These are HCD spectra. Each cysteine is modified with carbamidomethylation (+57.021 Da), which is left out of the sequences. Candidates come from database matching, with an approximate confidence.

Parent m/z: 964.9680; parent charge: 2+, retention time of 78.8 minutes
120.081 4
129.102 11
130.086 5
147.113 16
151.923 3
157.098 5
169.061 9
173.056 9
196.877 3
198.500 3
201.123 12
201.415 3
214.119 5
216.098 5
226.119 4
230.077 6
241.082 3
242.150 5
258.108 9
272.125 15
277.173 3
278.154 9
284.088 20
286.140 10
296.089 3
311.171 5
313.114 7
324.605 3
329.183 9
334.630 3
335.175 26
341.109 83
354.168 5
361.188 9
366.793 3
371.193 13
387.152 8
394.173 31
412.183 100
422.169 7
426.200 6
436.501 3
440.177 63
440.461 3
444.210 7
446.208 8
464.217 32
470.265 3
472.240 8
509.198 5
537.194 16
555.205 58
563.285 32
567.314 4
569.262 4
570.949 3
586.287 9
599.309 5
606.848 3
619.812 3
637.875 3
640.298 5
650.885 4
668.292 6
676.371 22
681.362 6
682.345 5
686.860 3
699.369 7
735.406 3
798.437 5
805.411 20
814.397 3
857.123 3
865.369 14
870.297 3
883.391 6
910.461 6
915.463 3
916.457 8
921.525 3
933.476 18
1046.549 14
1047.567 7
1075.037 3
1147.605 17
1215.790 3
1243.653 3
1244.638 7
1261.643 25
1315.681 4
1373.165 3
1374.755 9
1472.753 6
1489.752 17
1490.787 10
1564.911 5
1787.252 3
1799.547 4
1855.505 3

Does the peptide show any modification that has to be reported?
Yes. To be listed: cyclisation to pyroglutamate on the N-terminus.

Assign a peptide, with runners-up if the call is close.
[Gln->pyro-Glu]-QGDGVDINTLQEIVEGMK (confident, 99%)

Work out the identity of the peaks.
412.18 = a5 | 341.11 = b4 | 440.18 = b5 | 555.21 = b6 | 464.22 = y4 | 563.29 = y5 | 335.18 = y3 | 1261.64 = y11 | 676.37 = y6 | 805.41 = y7 | 284.09 = b3 | 933.48 = y8 | 1489.75 = y13 | 1147.61 = y10 | 537.19 = b6-H2O | 147.11 = y1 | 272.13 = internal DGV | 1046.55 = y9 | 865.37 = b9-H2O | 371.19 = internal LQE | 129.10 = y1-H2O | 286.14 = internal VEG | 169.06 = b2 | 173.06 = internal GD | 278.15 = y2 | 329.18 = internal INT | 258.11 = internal QE | 446.21 = y4-H2O | 387.15 = internal DGVD | 472.24 = internal TLQE | 422.17 = b5-H2O | 313.11 = a4 | 444.21 = internal DINT | 230.08 = internal GDG | 668.29 = b7 | 157.10 = internal GV | 130.09 = y1-NH3 | 216.10 = internal NT | 242.15 = internal LQ | 640.30 = a7 | 311.17 = internal INT-H2O | 915.46 = y8-H2O | 470.27 = internal QEIV

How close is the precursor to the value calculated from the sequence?
Calculated m/z: 964.9671; error: +0.9 ppm.

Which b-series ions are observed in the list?
b2, b3, b4, b5, b6 and b7.

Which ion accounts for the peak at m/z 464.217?
m/z 464.217 corresponds to y4, i.e. the last 4 residues (EGMK), charge 1+.

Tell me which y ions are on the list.
y1, y2, y3, y4, y5, y6, y7, y8, y9, y10, y11 and y13.